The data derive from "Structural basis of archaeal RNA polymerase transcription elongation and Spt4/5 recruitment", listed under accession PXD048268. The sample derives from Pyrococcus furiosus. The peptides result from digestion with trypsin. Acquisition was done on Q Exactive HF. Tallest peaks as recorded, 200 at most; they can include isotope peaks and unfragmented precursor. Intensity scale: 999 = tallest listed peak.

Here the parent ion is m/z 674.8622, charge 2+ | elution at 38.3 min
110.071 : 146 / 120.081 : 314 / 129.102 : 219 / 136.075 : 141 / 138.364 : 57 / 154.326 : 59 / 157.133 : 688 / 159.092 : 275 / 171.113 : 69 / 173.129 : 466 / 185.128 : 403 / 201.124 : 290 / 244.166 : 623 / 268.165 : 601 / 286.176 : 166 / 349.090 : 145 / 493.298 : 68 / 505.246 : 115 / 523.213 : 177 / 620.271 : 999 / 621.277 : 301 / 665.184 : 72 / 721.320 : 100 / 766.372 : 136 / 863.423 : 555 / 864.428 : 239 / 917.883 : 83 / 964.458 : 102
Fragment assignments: 244.166 y2, 766.372 y6, 863.423 y7, 964.458 y8, 185.128 b2, 286.176 b3, 129.102 y1-H2O, 268.165 b3-H2O, 157.133 a2, 173.129 int TV-CO, 201.124 int TV, 523.213 int PFYD, 620.271 int PPFYD, 120.081 imm F, 136.075 imm Y, 621.277 int PPFYD M+1, 864.428 y7 M+1
Proposed peptides:
- AITVTPPFYDPK (firm, 99%)
Modified residues: none | Formula: C65H97N13O18 | Calculated monoisotopic mass: 1347.7075 Da | Error: +1.8 ppm | Intensity explained: 84% | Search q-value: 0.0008 | From protein: Probable aminomethyltransferase (gcvT, Q8U185) | Protein positions: 379-390 | Observed mass: 1347.710 Da